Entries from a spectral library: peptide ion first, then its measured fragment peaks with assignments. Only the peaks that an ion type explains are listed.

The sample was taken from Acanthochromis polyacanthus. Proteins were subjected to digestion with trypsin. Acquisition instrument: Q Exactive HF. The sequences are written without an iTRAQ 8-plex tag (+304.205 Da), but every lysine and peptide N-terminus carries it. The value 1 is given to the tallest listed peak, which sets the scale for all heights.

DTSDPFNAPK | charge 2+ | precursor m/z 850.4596
- mz 305.21 intensity 0.160 = tag ion
- mz 359.17 intensity 0.082 = internal-PFN
- mz 420.24 intensity 0.514 = b1+
- mz 430.21 intensity 0.032 = internal-PFNA
- mz 451.32 intensity 0.223 = y1+
- mz 503.28 intensity 0.039 = b2-H2O+
- mz 521.29 intensity 0.080 = b2+
- mz 548.37 intensity 0.726 = y2+
- mz 590.30 intensity 0.039 = b3-H2O+
- mz 608.32 intensity 0.069 = b3+
- mz 619.41 intensity 0.106 = y3+
- mz 705.33 intensity 0.097 = b4-H2O+
- mz 723.34 intensity 1.000 = b4+
- mz 733.45 intensity 0.061 = y4+
- mz 949.46 intensity 0.027 = b6-H2O+
- mz 967.46 intensity 0.064 = b6+
- mz 977.57 intensity 0.330 = y6+
- mz 1081.51 intensity 0.173 = b7+
- mz 1152.55 intensity 0.178 = b8+
- mz 1280.68 intensity 0.033 = y9+
How sure: 99%

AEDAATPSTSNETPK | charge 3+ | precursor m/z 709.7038
- mz 157.10 intensity 0.104 = internal-PS-CO
- mz 167.08 intensity 0.107 = internal-PS-H2O
- mz 185.09 intensity 0.098 = internal-PS
- mz 199.11 intensity 0.044 = internal-TP
- mz 245.08 intensity 0.064 = internal-ED
- mz 268.13 intensity 0.161 = internal-TPS-H2O
- mz 274.69 intensity 0.141 = y2++
- mz 286.14 intensity 0.049 = internal-TPS
- mz 305.21 intensity 0.147 = tag ion
- mz 376.25 intensity 0.180 = b1+
- mz 451.32 intensity 0.345 = y1+
- mz 505.29 intensity 0.100 = b2+
- mz 548.37 intensity 1.000 = y2+
- mz 620.32 intensity 0.339 = b3+
- mz 649.42 intensity 0.124 = y3+
- mz 691.35 intensity 0.329 = b4+
- mz 734.39 intensity 0.053 = a5+
- mz 762.39 intensity 0.446 = b5+
- mz 778.46 intensity 0.061 = y4+
- mz 835.45 intensity 0.063 = a6+
- mz 845.43 intensity 0.276 = b6-H2O+
- mz 863.44 intensity 0.412 = b6+
How sure: 99%

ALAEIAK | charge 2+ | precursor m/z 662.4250
- mz 305.21 intensity 0.428 = tag ion
- mz 348.26 intensity 0.100 = a1+
- mz 376.25 intensity 1.000 = b1+
- mz 451.32 intensity 0.615 = y1+
- mz 461.33 intensity 0.037 = a2+
- mz 489.33 intensity 0.393 = b2+
- mz 522.35 intensity 0.250 = y2+
- mz 560.37 intensity 0.282 = b3+
- mz 635.44 intensity 0.176 = y3+
- mz 689.41 intensity 0.420 = b4+
- mz 764.48 intensity 0.050 = y4+
- mz 802.50 intensity 0.206 = b5+
- mz 835.52 intensity 0.170 = y5+
- mz 873.53 intensity 0.190 = b6+
- mz 948.61 intensity 0.207 = y6+
How sure: 99%

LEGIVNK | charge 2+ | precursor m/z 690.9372
- mz 305.21 intensity 0.580 = tag ion
- mz 390.30 intensity 0.168 = a1+
- mz 418.30 intensity 1.000 = b1+
- mz 451.32 intensity 0.416 = y1+
- mz 519.35 intensity 0.072 = a2+
- mz 547.34 intensity 0.322 = b2+
- mz 565.36 intensity 0.340 = y2+
- mz 604.36 intensity 0.310 = b3+
- mz 664.43 intensity 0.180 = y3+
- mz 717.44 intensity 0.303 = b4+
- mz 816.51 intensity 0.179 = b5+
- mz 834.53 intensity 0.170 = y5+
- mz 930.55 intensity 0.133 = b6+
- mz 963.58 intensity 0.181 = y6+
How sure: 99%

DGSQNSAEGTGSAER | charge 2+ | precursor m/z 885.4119
- mz 112.09 intensity 0.035 = imm(R-NH3)
- mz 158.09 intensity 0.057 = y1-NH3+
- mz 175.12 intensity 0.425 = y1+
- mz 287.13 intensity 0.036 = y2-NH3+
- mz 304.16 intensity 0.021 = y2+
- mz 305.21 intensity 0.057 = tag ion
- mz 375.20 intensity 0.025 = y3+
- mz 420.24 intensity 1.000 = b1+
- mz 462.23 intensity 0.023 = y4+
- mz 477.26 intensity 0.091 = b2+
- mz 519.25 intensity 0.077 = y5+
- mz 536.29 intensity 0.027 = a3+
- mz 546.28 intensity 0.027 = b3-H2O+
- mz 564.29 intensity 0.101 = b3+
- mz 620.30 intensity 0.036 = y6+
- mz 660.30 intensity 0.023 = y7-NH3+
- mz 677.32 intensity 0.336 = y7+
- mz 692.35 intensity 0.094 = b4+
- mz 806.38 intensity 0.147 = b5+
- mz 876.41 intensity 0.035 = precursor-H2O++
- mz 876.90 intensity 0.035 = precursor-NH3++
- mz 877.40 intensity 0.099 = y9+
- mz 893.42 intensity 0.076 = b6+
- mz 964.44 intensity 0.188 = b7+
- mz 1061.46 intensity 0.023 = y11-NH3+
- mz 1065.51 intensity 0.020 = a8+
- mz 1078.48 intensity 0.119 = y11+
- mz 1093.51 intensity 0.162 = b8+
- mz 1206.53 intensity 0.055 = y12+
- mz 1207.54 intensity 0.058 = y12+ iso1
- mz 1293.56 intensity 0.068 = y13+
- mz 1333.56 intensity 0.027 = y14-NH3+
- mz 1350.59 intensity 0.592 = y14+
- mz 1595.68 intensity 0.021 = b14+
How sure: 99%

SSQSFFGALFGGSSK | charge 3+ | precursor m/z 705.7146
- mz 101.07 intensity 0.048 = imm(Q)
- mz 262.12 intensity 0.090 = internal-FGG
- mz 276.13 intensity 0.118 = internal-FGA
- mz 305.21 intensity 0.422 = tag ion
- mz 392.24 intensity 0.206 = b1+
- mz 451.32 intensity 0.895 = y1+
- mz 538.35 intensity 0.410 = y2+
- mz 607.33 intensity 0.206 = b3+
- mz 625.38 intensity 0.195 = y3+
- mz 676.36 intensity 0.247 = b4-H2O+
- mz 682.40 intensity 0.351 = y4+
- mz 694.36 intensity 0.256 = b4+
- mz 721.41 intensity 0.099 = y5-H2O+
- mz 739.42 intensity 1.000 = y5+
- mz 823.43 intensity 0.191 = b5-H2O+
- mz 841.43 intensity 0.474 = b5+
- mz 886.49 intensity 0.418 = y6+
- mz 988.49 intensity 0.191 = b6+
- mz 1045.52 intensity 0.377 = b7+
- mz 1088.57 intensity 0.171 = a8+
- mz 1116.56 intensity 0.916 = b8+
- mz 1229.64 intensity 0.228 = b9+
How sure: 99%